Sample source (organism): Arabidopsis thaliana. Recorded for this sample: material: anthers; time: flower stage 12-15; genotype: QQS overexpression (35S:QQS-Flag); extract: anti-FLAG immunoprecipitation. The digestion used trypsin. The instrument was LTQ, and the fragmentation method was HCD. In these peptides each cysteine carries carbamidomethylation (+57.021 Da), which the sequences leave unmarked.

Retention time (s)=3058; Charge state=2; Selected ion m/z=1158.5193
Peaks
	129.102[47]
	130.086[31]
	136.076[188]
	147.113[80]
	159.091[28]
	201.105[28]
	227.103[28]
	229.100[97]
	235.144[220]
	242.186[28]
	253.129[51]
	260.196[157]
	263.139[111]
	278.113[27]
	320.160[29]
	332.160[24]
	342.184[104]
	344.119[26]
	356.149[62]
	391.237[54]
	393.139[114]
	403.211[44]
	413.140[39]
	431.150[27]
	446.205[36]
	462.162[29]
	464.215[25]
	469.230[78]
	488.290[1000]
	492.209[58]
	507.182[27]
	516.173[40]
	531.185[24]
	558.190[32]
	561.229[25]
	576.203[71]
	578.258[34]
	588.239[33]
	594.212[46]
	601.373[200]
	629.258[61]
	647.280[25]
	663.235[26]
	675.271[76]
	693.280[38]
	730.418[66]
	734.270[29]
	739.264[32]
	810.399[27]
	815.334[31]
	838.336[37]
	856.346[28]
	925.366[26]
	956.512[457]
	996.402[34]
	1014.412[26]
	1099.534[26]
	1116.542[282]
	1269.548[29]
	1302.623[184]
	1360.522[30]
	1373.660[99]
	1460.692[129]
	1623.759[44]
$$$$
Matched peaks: [(129.10, "y1-H2O"), (130.09, "y1-NH3"), (136.08, "Imm-Y"), (147.11, "y1"), (159.09, "Imm-W"), (201.11, "int(PM-CO)"), (227.10, "int(PE)"), (229.10, "int(PM)"), (235.14, "a2"), (242.19, "y2-H2O"), (260.20, "y2"), (263.14, "b2"), (278.11, "int(YGG)"), (320.16, "b3"), (342.18, "int(LPM)"), (391.24, "y3"), (393.14, "int(YGGD)"), (464.22, "a5"), (469.23, "int(PEEL)"), (488.29, "y4"), (492.21, "b5"), (516.17, "int(CPEE)"), (588.24, "b7-H2O"), (601.37, "y5"), (675.27, "b8-H2O"), (693.28, "b8"), (730.42, "y6"), (838.34, "b9-H2O"), (856.35, "b9"), (925.37, "b10-H2O"), (956.51, "y8"), (996.40, "b11-H2O"), (1014.41, "b11"), (1116.54, "y9"), (1302.62, "y10"), (1360.52, "b13"), (1373.66, "y11"), (1460.69, "y12"), (1623.76, "y13")]
Suggested sequence: VYGGDGGSYSAWCPEELPMLK (prob. 0.99)
Modified residues: only the fixed ones | Elemental formula: C103H150N24O33S2 | Calculated mass: 2315.0239 Da | Matched intensity: 83% | Backbone bonds with an ion: 15 of 20 | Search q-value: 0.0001 | Neutral mass: 2315.024 Da